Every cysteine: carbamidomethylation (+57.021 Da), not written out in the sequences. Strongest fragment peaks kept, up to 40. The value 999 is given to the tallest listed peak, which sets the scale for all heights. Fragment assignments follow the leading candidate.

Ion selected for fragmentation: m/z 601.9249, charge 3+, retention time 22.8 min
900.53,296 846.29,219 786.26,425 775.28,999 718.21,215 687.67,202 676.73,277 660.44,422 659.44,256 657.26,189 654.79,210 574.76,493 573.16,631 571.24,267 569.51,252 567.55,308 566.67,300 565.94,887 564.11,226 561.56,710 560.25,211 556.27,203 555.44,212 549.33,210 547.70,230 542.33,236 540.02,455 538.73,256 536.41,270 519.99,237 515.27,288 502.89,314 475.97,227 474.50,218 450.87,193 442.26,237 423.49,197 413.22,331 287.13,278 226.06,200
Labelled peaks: 775.28 = y7 | 573.16 = y5 | 786.26 = b6 | 660.44 = y6 | 413.22 = b3 | 900.53 = b7 | 515.27 = b8(2+) | 287.13 = y5(2+) | 542.33 = b4 | 450.87 = b7(2+) | 657.26 = b5
Assignment: (+27.99)-RVEEDENEDSPSNQK
Confidence: 0.85
Also possible: -
Mods: formylation on the N-terminus
Calculated monoisotopic mass: 1802.7555 Da
Precursor error: -1.4 ppm
Explained intensity: 34%
Bond coverage: 8 of 14
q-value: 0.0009
Taxon: Mus musculus
Precursor neutral mass: 1802.753 Da

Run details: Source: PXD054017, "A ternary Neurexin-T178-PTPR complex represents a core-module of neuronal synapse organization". The study's record names Mus musculus and Rattus norvegicus. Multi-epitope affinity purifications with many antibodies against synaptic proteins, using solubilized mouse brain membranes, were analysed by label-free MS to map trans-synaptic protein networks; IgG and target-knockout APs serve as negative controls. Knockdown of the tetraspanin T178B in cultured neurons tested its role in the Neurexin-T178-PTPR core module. Proteolysis: trypsin. Fragmentation by CID. Fragment tolerance: 0.5 m/z.